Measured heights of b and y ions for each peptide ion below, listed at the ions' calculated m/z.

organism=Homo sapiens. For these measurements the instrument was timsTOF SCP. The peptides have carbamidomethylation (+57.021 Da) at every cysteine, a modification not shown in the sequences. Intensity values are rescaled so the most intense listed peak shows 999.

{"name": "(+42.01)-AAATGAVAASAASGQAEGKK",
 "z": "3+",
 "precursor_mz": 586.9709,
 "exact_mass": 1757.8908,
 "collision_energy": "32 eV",
 "mass_to_charge": [1175.601, 1104.564, 946.495, 875.458, 823.429, 804.421, 787.910, 752.392, 717.389, 701.868, 673.357, 637.839, 588.304, 552.786, 532.309, 485.235, 461.272, 357.177, 332.229],
 "intensity": [447, 524, 391, 524, 787, 246, 279, 999, 396, 497, 352, 698, 921, 742, 312, 469, 463, 547, 340],
 "ion": ["y(13)", "y(12)", "y(10)", "y(9)", "y(19)^2", "y(8)", "y(18)^2", "y(17)^2", "y(7)", "y(16)^2", "y(15)^2", "y(14)^2", "y(13)^2", "y(12)^2", "y(5)", "b(6)", "y(4)", "b(4)", "y(3)"]}

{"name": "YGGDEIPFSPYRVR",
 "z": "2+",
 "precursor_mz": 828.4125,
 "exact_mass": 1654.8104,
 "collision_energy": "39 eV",
 "mass_to_charge": [1021.558, 924.505, 690.405, 635.267, 522.183, 393.140],
 "intensity": [681, 642, 437, 556, 999, 430],
 "ion": ["y(8)", "y(7)", "y(5)", "b(6)", "b(5)", "b(4)"]}

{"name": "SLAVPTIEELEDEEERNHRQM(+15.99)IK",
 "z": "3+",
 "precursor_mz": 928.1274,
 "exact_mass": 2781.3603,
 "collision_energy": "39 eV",
 "mass_to_charge": [1206.577, 940.499, 743.365, 371.229, 272.160],
 "intensity": [722, 758, 999, 705, 731],
 "ion": ["y(19)^2", "b(9)", "y(11)^2", "b(4)", "b(3)"]}

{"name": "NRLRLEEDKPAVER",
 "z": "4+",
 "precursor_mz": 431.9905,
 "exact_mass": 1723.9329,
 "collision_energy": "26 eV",
 "mass_to_charge": [1026.533, 911.506, 814.442, 782.463, 699.415, 626.344, 577.817, 571.320, 540.336, 536.767, 513.770, 474.267, 472.246, 456.257, 403.230, 391.735, 384.235, 304.162, 286.164, 271.151, 270.672],
 "intensity": [89, 185, 249, 61, 61, 231, 675, 971, 215, 355, 652, 687, 320, 294, 999, 327, 200, 129, 548, 210, 553],
 "ion": ["b(8)", "b(7)", "y(7)", "b(6)", "y(6)", "b(10)^2", "b(9)^2", "y(5)", "b(4)", "y(9)^2", "b(8)^2", "y(4)", "y(8)^2", "b(7)^2", "y(3)", "b(6)^2", "b(3)", "y(2)", "y(5)^2", "b(2)", "b(4)^2"]}

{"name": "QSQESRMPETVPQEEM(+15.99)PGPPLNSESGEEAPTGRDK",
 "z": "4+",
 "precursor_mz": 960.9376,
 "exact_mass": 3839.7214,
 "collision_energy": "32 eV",
 "mass_to_charge": [1275.581, 1059.506, 1042.981, 1000.938, 969.464, 952.412, 814.373, 638.294, 637.296],
 "intensity": [495, 184, 669, 456, 815, 659, 805, 999, 951],
 "ion": ["y(12)", "y(10)", "y(20)^2", "b(17)^2", "y(19)^2", "b(16)^2", "b(14)^2", "y(12)^2", "b(11)^2"]}

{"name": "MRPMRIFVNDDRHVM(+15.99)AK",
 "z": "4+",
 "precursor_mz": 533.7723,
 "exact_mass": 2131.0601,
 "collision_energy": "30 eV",
 "mass_to_charge": [872.441, 730.869, 688.334, 630.821, 573.307, 516.242, 466.751, 436.724, 393.217, 379.211, 365.185, 288.149, 218.150],
 "intensity": [368, 350, 511, 683, 368, 637, 792, 442, 936, 999, 643, 740, 856],
 "ion": ["y(7)", "y(12)^2", "b(11)^2", "b(10)^2", "b(9)^2", "b(4)", "b(7)^2", "y(7)^2", "b(6)^2", "y(6)^2", "y(3)", "b(2)", "y(2)"]}

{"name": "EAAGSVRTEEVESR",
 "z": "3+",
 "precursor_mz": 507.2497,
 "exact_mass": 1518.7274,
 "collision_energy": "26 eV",
 "mass_to_charge": [849.395, 695.850, 660.331, 624.813, 619.305, 596.302, 552.786, 503.252, 490.262, 391.194, 262.151],
 "intensity": [69, 375, 999, 913, 256, 447, 454, 728, 538, 350, 238],
 "ion": ["y(7)", "y(13)^2", "y(12)^2", "y(11)^2", "y(5)", "y(10)^2", "y(9)^2", "y(8)^2", "y(4)", "y(3)", "y(2)"]}

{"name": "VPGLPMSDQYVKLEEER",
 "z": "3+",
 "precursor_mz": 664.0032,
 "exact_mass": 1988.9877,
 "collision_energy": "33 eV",
 "mass_to_charge": [945.967, 925.445, 902.494, 897.441, 843.924, 812.388, 803.426, 797.386, 763.861, 698.341, 675.331, 654.825, 597.312, 562.247, 533.282, 367.234, 304.162, 254.150],
 "intensity": [533, 381, 363, 424, 708, 763, 442, 285, 351, 769, 333, 751, 999, 472, 327, 575, 509, 684],
 "ion": ["y(16)^2", "b(9)", "y(7)", "y(15)^2", "b(15)^2", "y(13)^2", "y(6)", "b(8)", "y(12)^2", "y(11)^2", "y(5)", "y(10)^2", "y(9)^2", "y(4)", "y(8)^2", "b(4)", "y(2)", "b(3)"]}